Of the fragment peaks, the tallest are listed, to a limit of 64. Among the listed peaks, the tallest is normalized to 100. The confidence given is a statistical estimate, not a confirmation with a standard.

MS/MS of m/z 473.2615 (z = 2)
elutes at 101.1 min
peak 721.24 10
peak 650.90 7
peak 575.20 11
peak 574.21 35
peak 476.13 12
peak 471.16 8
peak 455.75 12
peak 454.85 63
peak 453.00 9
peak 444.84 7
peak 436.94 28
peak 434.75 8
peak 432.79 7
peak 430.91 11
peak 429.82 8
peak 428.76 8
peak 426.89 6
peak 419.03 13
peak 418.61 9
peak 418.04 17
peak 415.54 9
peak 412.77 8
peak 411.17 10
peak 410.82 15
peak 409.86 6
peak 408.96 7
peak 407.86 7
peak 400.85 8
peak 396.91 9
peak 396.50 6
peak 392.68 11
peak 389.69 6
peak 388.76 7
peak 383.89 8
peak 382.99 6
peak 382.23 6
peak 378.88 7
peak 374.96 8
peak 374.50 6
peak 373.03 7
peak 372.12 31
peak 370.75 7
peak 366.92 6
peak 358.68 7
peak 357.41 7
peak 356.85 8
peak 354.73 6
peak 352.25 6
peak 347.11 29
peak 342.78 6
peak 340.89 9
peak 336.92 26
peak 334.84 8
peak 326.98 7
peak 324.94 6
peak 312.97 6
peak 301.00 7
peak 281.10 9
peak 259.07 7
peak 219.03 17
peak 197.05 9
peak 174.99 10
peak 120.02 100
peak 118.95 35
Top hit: (pyro)-QLFVGAATR
Match confidence: firm, 99%
Monoisotopic mass: 944.5080 Da
Mass error: +0.5 ppm
Intensity explained: 34%
Cleavages seen: 6 of 8
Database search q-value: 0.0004
Protein match: Citrate synthase (cisY, Q0K8G2)
Protein positions: 417-425
Precursor neutral mass: 944.508 Da
Stretches of unproven order: Q1-L2, A7-T8
Assigned peaks: 120.02 = Imm-F, 174.99 = y1, 197.05 = a2, 259.07 = y2-17, 347.11 = y3, 372.12 = b3, 373.03 = b3 13C, 418.04 = y4, 471.16 = b4, 574.21 = y6, 575.20 = y6 13C, 721.24 = y7

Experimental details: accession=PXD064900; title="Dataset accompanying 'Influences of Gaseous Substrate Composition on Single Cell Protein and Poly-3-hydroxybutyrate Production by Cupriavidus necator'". This one is from Cupriavidus necator H16. Sample details: strain: H16 (ATCC 17699); material: cell pellet; medium: defined minimal medium DSM 55 modified. The proteins were cleaved with trypsin. Measured on Orbitrap Fusion Lumos. Fragment m/z values are accurate only to about 0.5.